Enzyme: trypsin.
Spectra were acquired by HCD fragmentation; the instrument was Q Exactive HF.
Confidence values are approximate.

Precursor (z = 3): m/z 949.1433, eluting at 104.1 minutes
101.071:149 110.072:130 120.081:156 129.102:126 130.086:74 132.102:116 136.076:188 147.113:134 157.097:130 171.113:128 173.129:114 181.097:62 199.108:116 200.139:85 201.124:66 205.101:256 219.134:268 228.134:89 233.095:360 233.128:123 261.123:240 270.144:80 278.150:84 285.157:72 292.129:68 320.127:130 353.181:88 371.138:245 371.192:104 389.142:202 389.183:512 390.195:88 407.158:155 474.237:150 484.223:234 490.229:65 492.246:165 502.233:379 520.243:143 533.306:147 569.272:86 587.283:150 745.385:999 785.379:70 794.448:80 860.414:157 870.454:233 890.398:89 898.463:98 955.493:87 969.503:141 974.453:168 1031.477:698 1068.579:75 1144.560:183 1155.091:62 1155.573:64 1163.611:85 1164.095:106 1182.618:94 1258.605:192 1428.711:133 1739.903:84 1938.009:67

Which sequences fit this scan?
1) TMSSIPYQPTPTLGLNLGNDPDRGTSI | very high

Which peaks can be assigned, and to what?
imm Q 101.071; y1 132.102; imm Y 136.076; LG internal 171.113; PT-H2O internal 181.097; PT internal 199.108; LN-CO internal 200.139; y2-H2O 201.124; a2 205.101; y2 219.134; LN internal 228.134; b2 233.095; PY-CO internal 233.128; PY internal 261.123; GLN internal 285.157; a3 292.129; b3 320.127; PYQ internal 389.183; b4 407.158; YQPT internal 490.229; a5 492.246; b5-H2O 502.233; b5 520.243; y5 533.306; PYQPT internal 587.283; y7 745.385; y8 860.414; y17²⁺ 870.454; b8-H2O 890.398; y19²⁺ 969.503; y9 974.453; y10 1031.477; y11 1144.560; y12 1258.605; y14 1428.711; y17 1739.903; y19 1938.009

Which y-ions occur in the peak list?
y1, y2, y5, y7, y8, y9, y10, y11, y12, y14, y17 and y19.

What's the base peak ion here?
Peak at m/z 745.385, assigned y7: the last 7 residues (PDRGTSI), charge 1+.

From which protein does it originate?
Glutamate receptor ionotropic, delta-2 (Grid2, Q61625), residues 981 to 1007.

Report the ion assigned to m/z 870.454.
m/z 870.454 is identified as y17²⁺, representing the last 17 residues (PTLGLNLGNDPDRGTSI), charge 2+.